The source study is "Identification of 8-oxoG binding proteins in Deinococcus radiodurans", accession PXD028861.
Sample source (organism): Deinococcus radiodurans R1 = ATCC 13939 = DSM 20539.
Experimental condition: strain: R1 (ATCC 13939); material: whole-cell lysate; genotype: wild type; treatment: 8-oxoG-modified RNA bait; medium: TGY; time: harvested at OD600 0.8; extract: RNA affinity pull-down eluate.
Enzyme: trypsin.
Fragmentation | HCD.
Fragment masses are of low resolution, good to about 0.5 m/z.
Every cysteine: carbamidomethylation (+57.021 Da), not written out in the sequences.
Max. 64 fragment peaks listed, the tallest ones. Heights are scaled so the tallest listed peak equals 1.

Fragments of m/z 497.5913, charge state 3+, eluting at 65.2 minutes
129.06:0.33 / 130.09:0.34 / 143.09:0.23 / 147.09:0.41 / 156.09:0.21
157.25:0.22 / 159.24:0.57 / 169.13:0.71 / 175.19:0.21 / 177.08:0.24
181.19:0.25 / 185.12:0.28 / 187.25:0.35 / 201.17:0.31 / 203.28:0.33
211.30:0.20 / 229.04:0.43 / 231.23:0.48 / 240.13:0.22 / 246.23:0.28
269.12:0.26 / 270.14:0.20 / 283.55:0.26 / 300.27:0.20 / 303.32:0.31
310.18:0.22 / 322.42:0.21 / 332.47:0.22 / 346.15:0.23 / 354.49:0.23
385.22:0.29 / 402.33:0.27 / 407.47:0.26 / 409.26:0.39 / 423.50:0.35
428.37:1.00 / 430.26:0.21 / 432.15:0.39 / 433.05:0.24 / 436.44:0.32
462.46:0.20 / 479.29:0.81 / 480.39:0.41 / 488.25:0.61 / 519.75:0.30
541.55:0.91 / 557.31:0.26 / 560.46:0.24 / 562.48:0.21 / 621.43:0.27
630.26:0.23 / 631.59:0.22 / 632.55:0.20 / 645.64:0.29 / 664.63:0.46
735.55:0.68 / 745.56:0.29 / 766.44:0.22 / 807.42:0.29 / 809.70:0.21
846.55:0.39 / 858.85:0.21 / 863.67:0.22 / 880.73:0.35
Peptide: VSAVEAAQADFVQR
Chance of being right: 99%
Molecular formula: C64H103N19O22; Monoisotopic mass: 1489.7525 Da; Explained intensity: 19%; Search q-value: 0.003; Observed mass: 1489.752 Da; Order not fixed by the main ion series: V1-S2, A3-A6, D10-F11
Labelled peaks: y1-H2O 157.25, a2 159.24, y1 175.19, b2 187.25, y2 303.32, y3 402.33, y7 2+ 432.15, b6 557.31, y5 664.63, y6 735.55, y7 863.67